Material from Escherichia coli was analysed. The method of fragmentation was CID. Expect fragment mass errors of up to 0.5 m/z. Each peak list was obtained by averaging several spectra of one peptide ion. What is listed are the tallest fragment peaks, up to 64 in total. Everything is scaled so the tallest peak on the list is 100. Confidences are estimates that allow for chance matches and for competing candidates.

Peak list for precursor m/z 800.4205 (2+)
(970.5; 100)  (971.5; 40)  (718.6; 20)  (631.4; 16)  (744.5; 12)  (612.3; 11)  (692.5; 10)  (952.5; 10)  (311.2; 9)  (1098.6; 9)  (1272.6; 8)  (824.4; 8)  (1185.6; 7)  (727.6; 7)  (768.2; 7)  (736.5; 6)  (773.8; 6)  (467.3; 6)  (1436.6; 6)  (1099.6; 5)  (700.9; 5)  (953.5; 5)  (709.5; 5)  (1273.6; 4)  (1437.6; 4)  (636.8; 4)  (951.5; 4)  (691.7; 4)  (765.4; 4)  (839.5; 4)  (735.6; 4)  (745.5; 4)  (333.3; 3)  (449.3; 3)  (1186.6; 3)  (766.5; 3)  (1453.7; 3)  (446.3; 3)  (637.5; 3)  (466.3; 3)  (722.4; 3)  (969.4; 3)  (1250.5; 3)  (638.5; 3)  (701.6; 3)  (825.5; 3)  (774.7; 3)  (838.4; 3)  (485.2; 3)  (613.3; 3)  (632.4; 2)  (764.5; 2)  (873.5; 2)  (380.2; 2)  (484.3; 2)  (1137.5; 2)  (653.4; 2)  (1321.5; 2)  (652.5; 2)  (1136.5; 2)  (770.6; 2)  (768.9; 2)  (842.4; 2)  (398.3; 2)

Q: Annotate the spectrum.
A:
ion	m/z
y3	333.3
y4	446.3
y6	631.4
y7	744.5
y8	873.5
y9	970.5
y10	1098.6
y11	1185.6
y12	1272.6
y13^2	700.9
y14^2	736.5
b9	969.4
b3-NH3	311.2
b4-NH3	398.3
b5-H2O	484.3
b5-NH3	485.2
b6-H2O	612.3
b8-H2O	838.4
b8-NH3	839.5
b9-H2O	951.5
b11-H2O	1136.5
b11-NH3	1137.5
b14-NH3	1436.6
b14-H2O^2	718.6
b9-NH3 or y9-H2O	952.5
y6 iso1	632.4
y7 iso1	745.5
y9 iso1	971.5
y10 iso1	1099.6
y11 iso1	1186.6
y12 iso1	1273.6
b14-NH3 iso1	1437.6

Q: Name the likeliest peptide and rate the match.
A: QAQSSKPEIGQLADK
P(correct): 0.99
Not ruled out: none

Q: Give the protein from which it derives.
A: Copper-exporting P-type ATPase (copA, Q59385), residues 421 to 435.

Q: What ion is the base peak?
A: At m/z 970.5 the ion is y9, which denotes the last 9 residues (PEIGQLADK), charge 1+.

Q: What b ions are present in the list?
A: b9.

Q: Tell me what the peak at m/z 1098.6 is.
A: The ion observed at m/z 1098.6 is y10. It represents the last 10 residues (KPEIGQLADK), charge 1+.